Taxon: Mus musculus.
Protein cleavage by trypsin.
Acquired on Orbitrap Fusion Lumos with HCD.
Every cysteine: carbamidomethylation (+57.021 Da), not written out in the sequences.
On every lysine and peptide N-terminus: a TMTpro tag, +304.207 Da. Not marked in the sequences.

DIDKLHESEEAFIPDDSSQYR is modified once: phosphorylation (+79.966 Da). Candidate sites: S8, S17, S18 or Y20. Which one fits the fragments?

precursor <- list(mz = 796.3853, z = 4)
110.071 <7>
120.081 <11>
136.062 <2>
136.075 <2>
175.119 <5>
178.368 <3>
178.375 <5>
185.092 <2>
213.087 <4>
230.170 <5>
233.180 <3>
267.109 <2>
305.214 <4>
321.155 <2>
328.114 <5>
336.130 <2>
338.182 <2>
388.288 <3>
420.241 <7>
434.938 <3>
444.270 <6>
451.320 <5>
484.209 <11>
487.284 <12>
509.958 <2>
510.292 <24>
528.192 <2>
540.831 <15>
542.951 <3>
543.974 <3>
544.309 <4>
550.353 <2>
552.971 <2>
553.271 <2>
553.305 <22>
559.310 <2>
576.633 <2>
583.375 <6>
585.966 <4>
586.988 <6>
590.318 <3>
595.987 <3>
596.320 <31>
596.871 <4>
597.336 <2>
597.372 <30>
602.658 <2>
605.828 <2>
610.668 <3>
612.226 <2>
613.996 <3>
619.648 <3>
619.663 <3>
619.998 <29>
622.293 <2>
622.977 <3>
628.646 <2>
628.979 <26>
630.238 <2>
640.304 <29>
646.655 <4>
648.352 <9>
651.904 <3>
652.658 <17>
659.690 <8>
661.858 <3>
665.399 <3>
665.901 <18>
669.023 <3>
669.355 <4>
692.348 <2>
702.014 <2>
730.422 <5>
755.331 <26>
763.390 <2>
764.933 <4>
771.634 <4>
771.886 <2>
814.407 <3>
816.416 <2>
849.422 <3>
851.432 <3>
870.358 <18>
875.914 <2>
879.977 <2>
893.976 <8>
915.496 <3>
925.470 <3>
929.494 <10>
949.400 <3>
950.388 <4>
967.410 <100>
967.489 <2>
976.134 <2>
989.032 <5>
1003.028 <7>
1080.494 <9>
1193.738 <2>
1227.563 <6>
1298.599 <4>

Putting the modification on S8 matches y5 at 640.304, y6 at 755.331 and y8 at 967.410; putting it on S17 does not. With the modification on S8 there is a fit to y5 at 640.304, y6 at 755.331 and y8 at 967.410; with it on S18 there is not. Checked against y5 at 640.304, y6 at 755.331 and y8 at 967.410: S8 fits, no fit for Y20. So it is S8: DIDKLHES(ph)EEAFIPDDSSQYR.

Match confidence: 99%
Explained peaks:
110.071  imm(H)
120.081  imm(F)
136.075  imm(Y)
175.119  y1
185.092  internal PD-CO
213.087  internal PD
267.109  internal HE
305.214  intact tag
321.155  y2-NH3
328.114  internal PDD
338.182  y2
420.241  b1
444.270  b6^3+
484.209  y8^2+
487.284  b7^3+
540.831  b4^2+
542.951  b8^3+
553.271  y4
585.966  b9^3+
597.372  b5^2+
622.293  y5-H2O
628.979  b10^3+
630.238  internal PDDSSQ
640.304  y5
648.352  b3
652.658  b11^3+
665.901  b6^2+
730.422  b7^2+
755.331  y6
764.933  b8-H3PO4^2+
771.886  p-H3PO4^4+
870.358  y7
893.976  b10-H3PO4^2+
929.494  b11-H3PO4^2+
949.400  y8-H2O
950.388  y8-NH3
967.410  y8
1003.028  b12-H3PO4^2+
1080.494  y9
1193.738  b5
1227.563  y10
1298.599  y11